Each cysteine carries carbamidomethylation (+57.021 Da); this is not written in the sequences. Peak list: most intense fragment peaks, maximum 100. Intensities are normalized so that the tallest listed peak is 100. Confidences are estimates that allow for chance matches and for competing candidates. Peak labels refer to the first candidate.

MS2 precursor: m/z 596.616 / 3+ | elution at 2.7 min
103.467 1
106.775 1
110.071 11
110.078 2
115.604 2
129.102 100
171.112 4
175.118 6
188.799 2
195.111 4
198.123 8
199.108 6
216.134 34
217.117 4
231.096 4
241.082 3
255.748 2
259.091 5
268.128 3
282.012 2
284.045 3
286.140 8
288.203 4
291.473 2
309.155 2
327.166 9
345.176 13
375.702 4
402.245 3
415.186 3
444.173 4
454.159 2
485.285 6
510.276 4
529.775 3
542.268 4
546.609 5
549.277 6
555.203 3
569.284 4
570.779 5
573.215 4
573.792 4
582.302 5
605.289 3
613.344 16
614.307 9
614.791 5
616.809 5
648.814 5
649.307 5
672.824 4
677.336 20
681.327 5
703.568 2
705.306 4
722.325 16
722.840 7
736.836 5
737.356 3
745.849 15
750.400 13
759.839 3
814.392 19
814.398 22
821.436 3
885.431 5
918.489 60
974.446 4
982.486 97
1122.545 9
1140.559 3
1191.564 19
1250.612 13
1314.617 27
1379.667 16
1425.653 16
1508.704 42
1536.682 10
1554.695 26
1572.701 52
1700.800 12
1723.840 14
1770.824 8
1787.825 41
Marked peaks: [(175.12, "y1"), (288.20, "y2"), (402.25, "y3"), (549.28, "y4"), (677.34, "y5"), (814.40, "y6"), (885.43, "y7"), (982.49, "y8"), (542.27, "y9²⁺"), (1140.56, "y10"), (570.78, "y10²⁺"), (614.31, "y11²⁺"), (1314.62, "y12"), (722.33, "y13²⁺"), (1572.70, "y14"), (1700.80, "y15"), (216.13, "b2"), (345.18, "b3"), (705.31, "b7"), (974.45, "b10"), (485.29, "y4-CH4SO"), (613.34, "y5-CH4SO"), (750.40, "y6-CH4SO"), (821.44, "y7-CH4SO"), (918.49, "y8-CH4SO"), (1122.55, "y10-H2O"), (582.30, "y11-CH4SO²⁺"), (605.29, "y11-H2O²⁺"), (1250.61, "y12-CH4SO"), (648.81, "y12-H2O²⁺"), (649.31, "y12-NH3²⁺"), (1379.67, "y13-CH4SO"), (1425.65, "y13-H2O"), (1508.70, "y14-CH4SO"), (1554.70, "y14-H2O"), (198.12, "b2-H2O"), (199.11, "b2-NH3"), (327.17, "b3-H2O"), (1787.83, "precursor"), (231.10, "internal-EE-CO"), (241.08, "internal-EE-H2O"), (259.09, "internal-EE"), (110.07, "immonium H")]
Interpretation: SKEESSGTPAHQM(ox)NLR (99%)
Modified residues: oxidation on M13
Calculated monoisotopic mass: 1786.8268 Da
Share of listed intensity explained: 69%
Order taken from the database: none

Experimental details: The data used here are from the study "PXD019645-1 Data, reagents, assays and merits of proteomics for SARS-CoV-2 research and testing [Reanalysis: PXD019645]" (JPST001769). The peptides come from proteins digested with trypsin. Note that the instrument was Orbitrap Fusion Lumos.